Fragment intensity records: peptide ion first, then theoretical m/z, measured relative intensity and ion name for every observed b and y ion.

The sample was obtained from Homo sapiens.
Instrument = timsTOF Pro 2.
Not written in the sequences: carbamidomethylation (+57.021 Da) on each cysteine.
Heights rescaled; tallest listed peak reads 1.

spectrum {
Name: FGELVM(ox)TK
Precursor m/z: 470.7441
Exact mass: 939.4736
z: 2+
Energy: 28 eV
607.348, 1.000 "y5"
447.224, 0.817 "b4"
736.391, 0.654 "y6"
334.140, 0.516 "b3"
793.412, 0.431 "y7"
395.196, 0.373 "y3"
494.264, 0.222 "y4"
205.097, 0.209 "b2"
794.375, 0.072 "b7"
248.160, 0.065 "y2"
}

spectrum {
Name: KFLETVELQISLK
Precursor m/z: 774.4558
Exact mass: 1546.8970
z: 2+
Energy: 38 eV
276.171, 1.000 "b2"
1272.741, 0.923 "y11"
389.255, 0.827 "b3"
460.313, 0.817 "y4"
1159.657, 0.586 "y10"
347.229, 0.548 "y3"
1419.809, 0.529 "y12"
518.297, 0.519 "b4"
1201.683, 0.510 "b10"
718.413, 0.490 "b6"
1288.715, 0.490 "b11"
960.540, 0.471 "b8"
847.456, 0.423 "b7"
1030.614, 0.336 "y9"
588.372, 0.231 "y5"
929.567, 0.231 "y8"
1088.599, 0.231 "b9"
260.197, 0.212 "y2"
619.345, 0.192 "b5"
701.456, 0.096 "y6"
830.498, 0.096 "y7"
1401.799, 0.096 "b12"
}

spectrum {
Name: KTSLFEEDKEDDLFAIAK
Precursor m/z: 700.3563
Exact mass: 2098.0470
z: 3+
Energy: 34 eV
575.311, 1.000 "y10(2+)"
935.459, 0.892 "y16(2+)"
1078.542, 0.729 "b9"
985.983, 0.648 "y17(2+)"
950.447, 0.324 "b8"
577.334, 0.176 "b5"
892.477, 0.162 "y8"
706.377, 0.149 "b6"
}

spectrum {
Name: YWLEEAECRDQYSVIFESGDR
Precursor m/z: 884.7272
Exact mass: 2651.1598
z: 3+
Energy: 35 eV
710.310, 1.000 "y6"
350.150, 0.853 "b2"
1153.507, 0.653 "b18(2+)"
563.242, 0.457 "y5"
1152.016, 0.404 "y19(2+)"
1045.470, 0.388 "b16(2+)"
823.394, 0.359 "y7"
1081.430, 0.359 "b8"
1095.474, 0.339 "y18(2+)"
463.234, 0.335 "b3"
1415.644, 0.326 "y12"
930.913, 0.261 "y15(2+)"
1009.495, 0.241 "y9"
966.431, 0.224 "y16(2+)"
866.391, 0.220 "y14(2+)"
922.463, 0.220 "y8"
355.659, 0.216 "y6(2+)"
1109.991, 0.196 "b17(2+)"
740.812, 0.184 "b11(2+)"
676.782, 0.167 "b10(2+)"
592.277, 0.155 "b4"
1245.056, 0.155 "y20(2+)"
721.319, 0.139 "b5"
822.343, 0.122 "b12(2+)"
1352.558, 0.114 "b10"
586.783, 0.106 "y10(2+)"
1030.953, 0.106 "y17(2+)"
792.356, 0.102 "b6"
1239.531, 0.102 "b20(2+)"
347.167, 0.098 "y3"
1172.558, 0.098 "y10"
865.859, 0.094 "b13(2+)"
971.936, 0.094 "b15(2+)"
1480.616, 0.086 "b11"
434.199, 0.053 "y4"
921.399, 0.053 "b7"
619.269, 0.045 "b9(2+)"
1237.531, 0.041 "b9"
}

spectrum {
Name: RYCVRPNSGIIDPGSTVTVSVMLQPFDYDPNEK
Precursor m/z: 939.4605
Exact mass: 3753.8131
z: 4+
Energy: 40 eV
517.253, 1.000 "b8(2+)"
716.362, 0.902 "b12(2+)"
658.848, 0.891 "b11(2+)"
626.778, 0.739 "y10(2+)"
1124.490, 0.739 "y9"
1431.716, 0.674 "b12"
562.748, 0.630 "y9(2+)"
887.439, 0.630 "b16(2+)"
1496.673, 0.587 "y12"
1080.547, 0.565 "b20(2+)"
1195.601, 0.533 "b22(2+)"
602.278, 0.467 "y5"
1634.792, 0.424 "b29(2+)"
487.251, 0.337 "y4"
1316.689, 0.326 "b11"
383.174, 0.315 "y6(2+)"
880.368, 0.315 "y7"
936.973, 0.293 "b17(2+)"
765.341, 0.283 "y6"
602.306, 0.261 "b10(2+)"
1316.173, 0.239 "b24(2+)"
1252.143, 0.228 "b23(2+)"
1085.522, 0.109 "y19(2+)"
1130.081, 0.109 "b21(2+)"
1252.548, 0.109 "y10"
1365.632, 0.109 "y11"
}

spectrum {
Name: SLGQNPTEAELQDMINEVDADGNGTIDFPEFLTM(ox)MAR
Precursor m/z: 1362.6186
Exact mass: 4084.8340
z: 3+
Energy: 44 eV
1058.969, 1.000 "y19(2+)"
524.232, 0.903 "y4"
1409.622, 0.708 "y25(2+)"
738.364, 0.583 "y6"
1001.456, 0.573 "y18(2+)"
500.246, 0.563 "b5"
629.802, 0.505 "y10(2+)"
822.892, 0.505 "y14(2+)"
1486.707, 0.456 "y12"
965.937, 0.447 "y17(2+)"
1111.527, 0.447 "y9"
386.203, 0.379 "b4"
1473.651, 0.379 "y26(2+)"
885.432, 0.311 "y7"
246.156, 0.301 "y2"
827.389, 0.272 "b8"
1530.193, 0.272 "y27(2+)"
556.267, 0.262 "y9(2+)"
898.427, 0.233 "b9"
1627.763, 0.223 "b15"
1286.588, 0.204 "y23(2+)"
377.197, 0.194 "y3"
1268.612, 0.136 "b12"
625.280, 0.117 "y5"
1108.504, 0.117 "y20(2+)"
1587.755, 0.107 "y13"
1027.469, 0.097 "b10"
1230.046, 0.097 "y22(2+)"
1258.596, 0.097 "y10"
1594.715, 0.097 "y28(2+)"
}

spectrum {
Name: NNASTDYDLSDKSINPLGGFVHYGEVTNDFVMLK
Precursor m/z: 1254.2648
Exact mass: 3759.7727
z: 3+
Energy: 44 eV
603.237, 1.000 "b6"
1324.565, 0.672 "b12"
1252.624, 0.448 "y11"
1415.688, 0.431 "y12"
967.492, 0.241 "y8"
1196.470, 0.207 "b11"
956.967, 0.190 "y17(2+)"
1062.035, 0.172 "y19(2+)"
}

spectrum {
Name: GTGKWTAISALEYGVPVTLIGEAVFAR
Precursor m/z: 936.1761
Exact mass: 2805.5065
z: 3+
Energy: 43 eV
636.869, 1.000 "y12(2+)"
1272.731, 0.886 "y12"
862.478, 0.521 "y8"
975.562, 0.521 "y9"
1086.594, 0.500 "b11"
902.473, 0.457 "b9"
749.394, 0.407 "y7"
1088.604, 0.393 "y21(2+)"
487.259, 0.379 "b10(2+)"
692.373, 0.379 "y6"
393.224, 0.336 "y3"
608.322, 0.336 "b12(2+)"
816.425, 0.329 "b16(2+)"
718.364, 0.322 "b14(2+)"
563.330, 0.300 "y5"
492.293, 0.279 "y4"
1435.722, 0.279 "b14"
1122.599, 0.257 "b22(2+)"
1076.610, 0.250 "y10"
1591.884, 0.207 "y15"
815.441, 0.200 "b8"
631.320, 0.186 "b6"
1428.821, 0.164 "y14"
451.740, 0.157 "b9(2+)"
530.272, 0.150 "b5"
702.357, 0.150 "b7"
1175.678, 0.150 "y11"
1215.637, 0.150 "b12"
1378.700, 0.121 "b13"
1534.790, 0.100 "b15"
543.801, 0.079 "b11(2+)"
973.510, 0.071 "b10"
}

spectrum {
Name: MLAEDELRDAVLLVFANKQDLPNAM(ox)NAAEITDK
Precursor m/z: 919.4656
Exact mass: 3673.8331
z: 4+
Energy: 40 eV
572.769, 1.000 "b10(2+)"
1103.544, 0.929 "y20(2+)"
645.803, 0.882 "y12(2+)"
1160.086, 0.812 "y21(2+)"
747.388, 0.588 "y7"
678.845, 0.494 "b12(2+)"
1054.010, 0.459 "y19(2+)"
1193.128, 0.435 "b21(2+)"
676.351, 0.376 "y6"
1008.467, 0.376 "y9"
689.281, 0.294 "b6"
1073.493, 0.271 "b9"
1334.194, 0.271 "b24(2+)"
504.737, 0.259 "y9(2+)"
622.303, 0.247 "b11(2+)"
1469.767, 0.235 "b13"
1243.599, 0.177 "b11"
1136.586, 0.165 "b20(2+)"
1290.599, 0.141 "y12"
}

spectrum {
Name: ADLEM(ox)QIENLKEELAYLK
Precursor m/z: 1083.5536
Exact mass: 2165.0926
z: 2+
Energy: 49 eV
576.233, 1.000 "b5"
494.297, 0.886 "y4"
260.197, 0.814 "y2"
736.424, 0.814 "y6"
1349.731, 0.729 "y11"
993.562, 0.714 "y8"
1430.683, 0.643 "b12"
423.260, 0.614 "y3"
607.381, 0.571 "y5"
1220.688, 0.457 "y10"
865.467, 0.414 "y7"
1462.815, 0.386 "y12"
817.376, 0.371 "b7"
704.292, 0.300 "b6"
1106.646, 0.300 "y9"
946.419, 0.143 "b8"
1173.546, 0.143 "b10"
}

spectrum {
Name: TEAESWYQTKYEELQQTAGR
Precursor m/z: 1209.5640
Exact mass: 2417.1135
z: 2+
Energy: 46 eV
773.426, 1.000 "y7"
902.469, 0.556 "y8"
1031.512, 0.533 "y9"
1551.776, 0.244 "y13"
1194.575, 0.222 "y10"
}

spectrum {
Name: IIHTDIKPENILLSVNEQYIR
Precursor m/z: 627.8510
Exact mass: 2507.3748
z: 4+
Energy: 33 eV
581.317, 1.000 "b10(2+)"
451.266, 0.592 "y3"
580.309, 0.592 "b5"
822.410, 0.513 "y6"
708.367, 0.460 "y5"
579.325, 0.355 "y4"
794.459, 0.329 "b14(2+)"
694.401, 0.303 "b12(2+)"
288.203, 0.276 "y2"
693.393, 0.184 "b6"
364.234, 0.145 "b3"
637.859, 0.145 "b11(2+)"
}

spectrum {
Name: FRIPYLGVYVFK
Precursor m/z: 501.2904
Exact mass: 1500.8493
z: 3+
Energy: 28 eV
393.250, 1.000 "y3"
677.377, 0.933 "b5"
678.379, 0.900 "b11(2+)"
417.261, 0.789 "b3"
556.313, 0.656 "y4"
847.482, 0.578 "b7"
294.181, 0.567 "y2"
712.403, 0.533 "y6"
304.177, 0.511 "b2"
946.551, 0.267 "b8"
655.381, 0.178 "y5"
}